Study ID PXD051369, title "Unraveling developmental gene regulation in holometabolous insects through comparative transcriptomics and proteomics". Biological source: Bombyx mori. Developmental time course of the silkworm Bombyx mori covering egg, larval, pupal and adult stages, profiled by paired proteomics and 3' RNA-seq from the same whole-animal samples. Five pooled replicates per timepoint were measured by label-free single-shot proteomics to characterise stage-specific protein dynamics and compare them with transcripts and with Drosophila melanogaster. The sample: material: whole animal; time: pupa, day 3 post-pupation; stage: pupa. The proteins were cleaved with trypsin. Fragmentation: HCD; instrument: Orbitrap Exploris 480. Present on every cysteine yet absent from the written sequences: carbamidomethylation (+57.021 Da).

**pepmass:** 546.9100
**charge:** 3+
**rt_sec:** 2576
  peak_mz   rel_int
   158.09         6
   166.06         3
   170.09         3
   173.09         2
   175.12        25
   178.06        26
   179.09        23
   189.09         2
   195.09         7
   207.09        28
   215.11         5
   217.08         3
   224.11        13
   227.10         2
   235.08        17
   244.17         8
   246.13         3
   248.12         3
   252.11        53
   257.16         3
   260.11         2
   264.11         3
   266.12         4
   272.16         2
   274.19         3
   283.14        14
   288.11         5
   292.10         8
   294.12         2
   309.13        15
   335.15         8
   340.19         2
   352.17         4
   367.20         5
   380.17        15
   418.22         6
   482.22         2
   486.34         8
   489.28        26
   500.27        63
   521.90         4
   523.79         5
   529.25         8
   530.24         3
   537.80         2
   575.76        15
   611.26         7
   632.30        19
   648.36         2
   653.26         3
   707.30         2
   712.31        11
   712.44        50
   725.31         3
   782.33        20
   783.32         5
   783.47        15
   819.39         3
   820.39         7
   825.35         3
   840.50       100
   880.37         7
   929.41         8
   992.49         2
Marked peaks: {"158.09": "y1-NH3", "175.12": "y1", "335.15": "y2", "575.76": "y9(2+)", "611.26": "y4", "632.30": "y10(2+)", "712.31": "y11(2+)", "782.33": "y13-H2O(2+)", "783.32": "y6", "880.37": "y7"}
Candidates:
1. GGTCINRPGDFECR: 0.99
Molecular formula: C65H103N23O23S2
Calculated mass: 1637.7039 Da
Error: +2.6 ppm
Residues whose order the peaks leave open: G1-T3, N6-R7, G9-D10, F11-E12
Apparently also in the isolation window: YFGNEDGYK [z=2] - y3 367.20, y4 482.22, y6 725.31, y8 929.41